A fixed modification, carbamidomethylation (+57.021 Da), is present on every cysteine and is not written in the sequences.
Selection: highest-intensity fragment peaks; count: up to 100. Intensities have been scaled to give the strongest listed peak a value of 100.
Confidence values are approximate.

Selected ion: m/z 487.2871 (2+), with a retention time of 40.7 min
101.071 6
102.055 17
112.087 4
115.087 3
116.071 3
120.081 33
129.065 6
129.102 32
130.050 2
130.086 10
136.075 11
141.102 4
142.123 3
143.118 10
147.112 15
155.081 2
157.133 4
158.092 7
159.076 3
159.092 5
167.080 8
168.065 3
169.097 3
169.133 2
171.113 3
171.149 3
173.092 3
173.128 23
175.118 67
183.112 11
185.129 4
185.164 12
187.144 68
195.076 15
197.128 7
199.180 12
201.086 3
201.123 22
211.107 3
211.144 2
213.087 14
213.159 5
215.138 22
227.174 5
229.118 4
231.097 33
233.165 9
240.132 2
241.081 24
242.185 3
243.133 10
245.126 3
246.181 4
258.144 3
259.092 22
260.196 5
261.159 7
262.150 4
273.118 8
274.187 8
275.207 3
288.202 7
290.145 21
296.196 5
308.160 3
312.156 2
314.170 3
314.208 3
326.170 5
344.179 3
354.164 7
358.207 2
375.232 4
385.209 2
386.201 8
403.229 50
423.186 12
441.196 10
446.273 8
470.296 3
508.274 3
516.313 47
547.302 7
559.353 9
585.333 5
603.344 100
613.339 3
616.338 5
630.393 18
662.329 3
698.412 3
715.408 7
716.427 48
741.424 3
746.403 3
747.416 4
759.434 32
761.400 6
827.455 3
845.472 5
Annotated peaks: [(187.144, "a2"), (175.118, "y1"), (759.434, "y7"), (215.138, "b2"), (630.393, "y6"), (559.353, "y5"), (446.273, "y4"), (197.128, "b2-H2O"), (158.092, "y1-NH3"), (326.170, "b3-H2O"), (112.087, "immonium R-NH3"), (375.232, "y3"), (262.150, "y2"), (344.179, "b3"), (741.424, "y7-H2O"), (245.126, "y2-NH3"), (314.170, "internal LQ[Deamidated]A"), (358.207, "y3-NH3"), (385.209, "internal Q[Deamidated]ALA")]
Peptide candidates: {"TLQ[Deamidated]ALALSR": "99%"}
Mods: deamidation on Q3; Elemental formula: C42H76N12O14; Monoisotopic mass: 972.5604 Da; Precursor mass error: -0.8 ppm; Intensity explained: 24%; Observed mass: 972.560 Da; Residues the ladder does not order: T1-L2

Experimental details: Sample conditions: organism: Homo sapiens; material: dental calculus; extract: EDTA demineralization, FASP tryptic digest. Cleaved with trypsin. Instrument of acquisition: Q Exactive HF.